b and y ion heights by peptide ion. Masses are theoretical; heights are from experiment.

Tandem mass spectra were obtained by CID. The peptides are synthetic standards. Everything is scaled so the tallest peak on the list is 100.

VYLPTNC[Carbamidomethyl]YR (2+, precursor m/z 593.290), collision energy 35
175.119 1 y1
263.139 35 b2
306.632 1 y4(2+)
338.182 1 y2
357.155 1 y5(2+)
376.223 22 b3
405.682 18 y6(2+)
462.224 45 y7(2+)
473.276 1 b4
498.213 1 y3
543.755 2 y8(2+)
574.324 1 b5
612.256 1 y4
688.366 1 b6
713.304 2 y5
810.356 100 y6
848.397 1 b7
923.440 20 y7
1011.460 1 b8
1086.504 1 y8

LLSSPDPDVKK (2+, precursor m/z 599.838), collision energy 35
227.175 16 b2
275.208 5 y2
314.207 5 b3
351.195 2 y6(2+)
374.276 9 y3
399.721 18 y7(2+)
401.239 7 b4
443.237 5 y8(2+)
486.753 43 y9(2+)
489.303 2 y4
498.292 1 b5
526.785 3 b10(2+)
543.295 16 y10(2+)
586.356 100 y5
613.319 39 b6
701.383 10 y6
710.372 1 b7
798.436 63 y7
825.399 8 b8
885.468 19 y8
924.467 6 b9
972.500 77 y9
1052.562 10 b10
1085.584 1 y10

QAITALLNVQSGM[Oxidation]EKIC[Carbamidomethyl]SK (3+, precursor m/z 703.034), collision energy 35
197.591 1 y3(2+)
200.103 1 b2
234.145 2 y2
254.133 1 y4(2+)
313.187 5 b3
318.181 2 y5(2+)
394.175 7 y3
414.235 1 b4
456.220 2 y7(2+)
484.731 4 y8(2+)
485.272 3 b5
507.260 6 y4
592.276 7 y10(2+)
598.356 1 b6
635.354 3 y5
641.810 8 y11(2+)
698.832 1 y12(2+)
711.440 1 b7
755.374 43 y13(2+)
764.397 2 y6
800.922 1 b15(2+)
811.916 100 y14(2+)
825.483 1 b8
847.434 61 y15(2+)
857.464 1 b16(2+)
897.958 89 y16(2+)
911.432 2 y7
924.551 3 b9
937.479 1 b17(2+)
954.500 87 y17(2+)
968.454 5 y8
980.995 3 b18(2+)
990.019 2 y18(2+)
1052.610 1 b10
1055.486 8 y9
1139.642 1 b11
1183.545 4 y10
1196.663 1 b12
1282.613 1 y11
1343.699 1 b13
1396.656 1 y12
1472.741 1 b14
1509.740 1 y13
1600.836 1 b15

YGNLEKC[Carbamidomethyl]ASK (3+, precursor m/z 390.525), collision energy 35
147.113 4 y1
153.095 1 y3(2+)
221.092 5 b2
233.110 2 y4(2+)
234.145 1 y2
297.157 6 y5(2+)
305.182 4 y3
335.135 2 b3
353.182 2 b6(2+)
361.679 5 y6(2+)
418.221 7 y7(2+)
433.197 1 b7(2+)
448.219 2 b4
465.213 6 y4
468.716 1 b8(2+)
475.242 16 y8(2+)
503.753 100 y9(2+)
512.232 1 b9(2+)
577.262 2 b5
593.308 2 y5
705.357 1 b6
722.350 1 y6
835.434 1 y7
865.387 1 b7
936.424 1 b8

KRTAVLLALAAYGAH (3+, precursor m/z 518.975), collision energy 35
156.077 12 y1
224.103 1 y4(2+)
227.114 8 y2
229.148 1 b4(2+)
284.135 19 y3
285.203 5 b2
295.140 2 y6(2+)
335.224 6 b6(2+)
351.682 9 y7(2+)
386.251 1 b3
387.201 4 y8(2+)
391.766 34 b7(2+)
427.285 61 b8(2+)
443.743 6 y9(2+)
447.199 56 y4
457.288 3 b4
483.827 100 b9(2+)
500.285 29 y10(2+)
519.345 1 b10(2+)
554.864 49 b11(2+)
556.357 10 b5
585.338 1 y12(2+)
589.273 95 y6
636.395 48 b12(2+)
664.906 9 b13(2+)
669.441 14 b6
700.425 12 b14(2+)
702.357 37 y7
713.912 5 y14(2+)
773.394 20 y8
782.525 10 b7
853.562 16 b8
886.478 2 y9
966.646 1 b9
999.562 1 y10
1037.683 1 b10
1108.720 1 b11
1270.715 1 y13
1271.783 1 b12

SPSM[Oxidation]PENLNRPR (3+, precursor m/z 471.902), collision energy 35
175.119 7 y1
185.092 12 b2
271.662 1 y4(2+)
272.124 5 b3
272.172 5 y2
328.204 2 y5(2+)
385.225 22 y6(2+)
419.159 13 b4
428.273 2 y3
449.746 4 y7(2+)
498.273 100 y8(2+)
516.212 1 b5
542.316 2 y4
571.767 32 b10(2+)
571.790 32 y9(2+)
615.306 100 y10(2+)
620.293 6 b11(2+)
645.255 7 b6
663.833 5 y11(2+)
759.298 1 b7
769.443 6 y6
872.382 1 b8
995.538 1 y8

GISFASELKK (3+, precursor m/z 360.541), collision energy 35
138.108 1 y2(2+)
147.113 4 y1
171.113 100 b2
194.650 15 y3(2+)
258.145 8 b3
259.171 3 y4(2+)
275.208 3 y2
302.687 5 y5(2+)
388.292 5 y3
405.213 1 b4
411.740 48 y7(2+)
467.256 4 b9(2+)
476.250 4 b5
511.798 3 y9(2+)
517.334 2 y4
563.282 1 b6
604.366 2 y5
675.404 6 y6
692.325 1 b7
805.409 1 b8
822.472 1 y7